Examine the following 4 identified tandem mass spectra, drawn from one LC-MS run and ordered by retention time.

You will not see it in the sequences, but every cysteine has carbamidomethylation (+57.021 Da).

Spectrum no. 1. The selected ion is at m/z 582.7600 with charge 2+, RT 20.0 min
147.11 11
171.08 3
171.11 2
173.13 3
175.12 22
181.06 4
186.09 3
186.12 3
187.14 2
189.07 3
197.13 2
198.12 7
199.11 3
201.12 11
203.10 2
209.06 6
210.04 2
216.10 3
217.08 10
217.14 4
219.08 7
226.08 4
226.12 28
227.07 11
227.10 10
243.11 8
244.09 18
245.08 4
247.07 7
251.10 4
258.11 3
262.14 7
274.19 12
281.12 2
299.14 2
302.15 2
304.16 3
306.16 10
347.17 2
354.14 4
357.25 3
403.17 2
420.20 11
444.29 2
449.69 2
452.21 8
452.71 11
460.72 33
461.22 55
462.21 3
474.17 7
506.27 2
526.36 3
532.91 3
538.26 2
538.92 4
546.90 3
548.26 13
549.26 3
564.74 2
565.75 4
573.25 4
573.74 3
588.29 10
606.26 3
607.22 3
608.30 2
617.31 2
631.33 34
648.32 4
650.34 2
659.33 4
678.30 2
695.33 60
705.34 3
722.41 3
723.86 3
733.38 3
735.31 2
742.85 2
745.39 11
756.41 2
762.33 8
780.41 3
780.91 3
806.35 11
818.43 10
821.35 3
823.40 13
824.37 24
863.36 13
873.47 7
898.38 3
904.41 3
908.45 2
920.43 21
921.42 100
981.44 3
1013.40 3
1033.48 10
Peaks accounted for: 175.12 -> y1 +R | 306.16 -> y2 +M | 420.20 -> y3 +N | 548.26 -> y4 +Q | 695.33 -> y5 +F | 824.37 -> y6 +Q(deam) | 921.42 -> y7 +P | 461.22 -> y7^2+ | 244.09 -> b2 +DQ | 403.17 -> y3-17 | 678.30 -> y5-17 | 452.71 -> y7-17^2+ | 226.08 -> b2-18 | 227.07 -> b2-17 | 216.10 -> a2 | 198.12 -> internal QP-28 | 199.11 -> internal PQ(deam)-28 | 226.12 -> internal QP | 227.10 -> internal PQ(deam) | 243.11 -> internal QN
Top hit: DQPQ(deam)FQNMR, 99%

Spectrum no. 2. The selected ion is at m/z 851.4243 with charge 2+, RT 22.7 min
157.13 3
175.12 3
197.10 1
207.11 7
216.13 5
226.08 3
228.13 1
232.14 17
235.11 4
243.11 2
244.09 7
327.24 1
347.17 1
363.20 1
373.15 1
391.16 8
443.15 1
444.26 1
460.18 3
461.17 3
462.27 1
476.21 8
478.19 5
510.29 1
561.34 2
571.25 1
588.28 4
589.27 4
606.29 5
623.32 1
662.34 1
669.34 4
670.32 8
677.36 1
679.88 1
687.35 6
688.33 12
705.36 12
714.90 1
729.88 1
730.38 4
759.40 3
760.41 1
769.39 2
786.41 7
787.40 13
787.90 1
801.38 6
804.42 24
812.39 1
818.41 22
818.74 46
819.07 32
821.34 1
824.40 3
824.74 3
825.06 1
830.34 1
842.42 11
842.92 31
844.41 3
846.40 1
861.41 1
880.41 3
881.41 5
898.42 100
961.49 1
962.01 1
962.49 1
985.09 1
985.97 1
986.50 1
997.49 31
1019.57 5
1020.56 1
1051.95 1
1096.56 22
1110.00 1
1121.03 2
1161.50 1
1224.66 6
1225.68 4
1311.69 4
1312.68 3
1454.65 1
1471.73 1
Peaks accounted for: 175.12 -> y1 +R | 232.14 -> y2 +G | 347.17 -> y3 +D | 476.21 -> y4 +E | 801.38 -> y7 +PLD | 898.42 -> y8 +P | 997.49 -> y9 +V | 1096.56 -> y10 +V | 1224.66 -> y11 +K | 1311.69 -> y12 +S | 729.88 -> y13^2+ +F | 787.40 -> y14^2+ +D | 244.09 -> b2 +QD | 391.16 -> b3 +F | 478.19 -> b4 +S | 606.29 -> b5 +K | 705.36 -> b6 +V | 804.42 -> b7 +V | 880.41 -> y8-18 | 881.41 -> y8-17 | 226.08 -> b2-18 | 373.15 -> b3-18 | 460.18 -> b4-18 | 461.17 -> b4-17 | 588.28 -> b5-18 | 687.35 -> b6-18 | 688.33 -> b6-17 | 786.41 -> b7-18 | 669.34 -> b12-18^2+ | 677.36 -> a6 | 842.42 -> parent-18^2+ | 842.92 -> parent-17^2+ | 207.11 -> internal FS-28 | 216.13 -> internal SK | 235.11 -> internal FS | 327.24 -> internal KVV | 363.20 -> internal FSK | 462.27 -> internal FSKV
Top hit: QDFSKVVPPLDEDGR, 99%

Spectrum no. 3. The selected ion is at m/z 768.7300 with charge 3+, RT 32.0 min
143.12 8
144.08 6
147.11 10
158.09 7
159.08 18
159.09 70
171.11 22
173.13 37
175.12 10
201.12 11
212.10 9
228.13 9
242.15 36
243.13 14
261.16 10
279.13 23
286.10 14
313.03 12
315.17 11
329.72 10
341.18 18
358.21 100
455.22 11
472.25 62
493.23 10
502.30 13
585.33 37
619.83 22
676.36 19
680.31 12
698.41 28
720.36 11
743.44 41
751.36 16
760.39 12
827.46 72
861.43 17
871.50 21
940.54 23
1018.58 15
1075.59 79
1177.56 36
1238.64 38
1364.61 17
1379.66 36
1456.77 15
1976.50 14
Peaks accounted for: 147.11 -> y1 +K | 261.16 -> y2 +N | 358.21 -> y3 +P | 472.25 -> y4 +N | 585.33 -> y5 +L | 827.46 -> y7 +EI | 940.54 -> y8 +I | 171.11 -> b2 +GL | 242.15 -> b3 +A | 502.30 -> b5 +FI | 1177.56 -> b11 | 341.18 -> y3-17 | 455.22 -> y4-17 | 143.12 -> a2 | 212.10 -> internal NP | 228.13 -> internal LN | 243.13 -> internal IE | 159.09 -> immonium W
Top hit: GLAFIQDPDGYWIEILNPNK isolated at M+1, 90%

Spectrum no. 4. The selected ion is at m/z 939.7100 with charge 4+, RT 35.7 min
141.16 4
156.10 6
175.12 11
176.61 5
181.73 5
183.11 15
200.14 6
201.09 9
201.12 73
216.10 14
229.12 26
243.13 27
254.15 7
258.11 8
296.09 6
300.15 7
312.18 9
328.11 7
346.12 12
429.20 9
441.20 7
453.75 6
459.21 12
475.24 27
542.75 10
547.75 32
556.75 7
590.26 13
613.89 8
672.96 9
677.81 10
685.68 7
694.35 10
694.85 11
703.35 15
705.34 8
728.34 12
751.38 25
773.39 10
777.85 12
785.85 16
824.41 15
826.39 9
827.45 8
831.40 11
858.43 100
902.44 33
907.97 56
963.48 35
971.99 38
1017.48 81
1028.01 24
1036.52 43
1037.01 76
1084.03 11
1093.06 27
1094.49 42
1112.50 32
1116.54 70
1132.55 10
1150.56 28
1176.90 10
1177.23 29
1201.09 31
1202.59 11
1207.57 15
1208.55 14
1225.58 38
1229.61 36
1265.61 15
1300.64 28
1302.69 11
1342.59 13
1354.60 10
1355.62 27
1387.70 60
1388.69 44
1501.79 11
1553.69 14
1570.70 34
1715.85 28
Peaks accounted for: 175.12 -> y1 +R | 312.18 -> y2 +H | 475.24 -> y3 +Y | 590.26 -> y4 +D | 703.35 -> y5 +L | 831.40 -> y6 +Q | 902.44 -> y7 +A | 1017.48 -> y8 +D | 1116.54 -> y9 +V | 1229.61 -> y10 +L | 1300.64 -> y11 +A | 1387.70 -> y12 +S | 694.35 -> y12^2+ | 1715.85 -> y15 +SQL | 858.43 -> y15^2+ | 907.97 -> y16^2+ +V | 971.99 -> y17^2+ +Q | 1036.52 -> y18^2+ +E | 1093.06 -> y19^2+ +I | 1150.56 -> y20^2+ +D | 1201.09 -> y21^2+ +T | 1265.61 -> y22^2+ +E | 229.12 -> b2 +EV | 300.15 -> b3 +A | 429.20 -> b4 +E | 1112.50 -> b10 | 556.75 -> b10^2+ | 1225.58 -> b11 +L | 1354.60 -> b12 +E | 677.81 -> b12^2+ | 728.34 -> b13^2+ +T | 1570.70 -> b14 +D | 785.85 -> b14^2+ | 963.48 -> y17-17^2+ | 1028.01 -> y18-17^2+ | 1094.49 -> b10-18 | 547.75 -> b10-18^2+ | 1207.57 -> b11-18 | 1208.55 -> b11-17 | 1553.69 -> b14-17 | 201.12 -> a2 | 201.09 -> internal AE | 216.10 -> internal SQ | 243.13 -> internal LE | 258.11 -> internal EQ | 328.11 -> internal ETD-18 | 346.12 -> internal ETD | 459.21 -> internal LETD | 694.85 -> y12^2+ M+1 | 1037.01 -> y18^2+ M+1
Top hit: EVAETSMHNLLETDIEQVSQLSALVDAQLDYHR isolated at M+1, 90%

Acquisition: The sample derives from Homo sapiens. Conditions of this sample: strain: HEK293T; material: virus-like particles. The digest was prepared with trypsin. Fragmentation | HCD.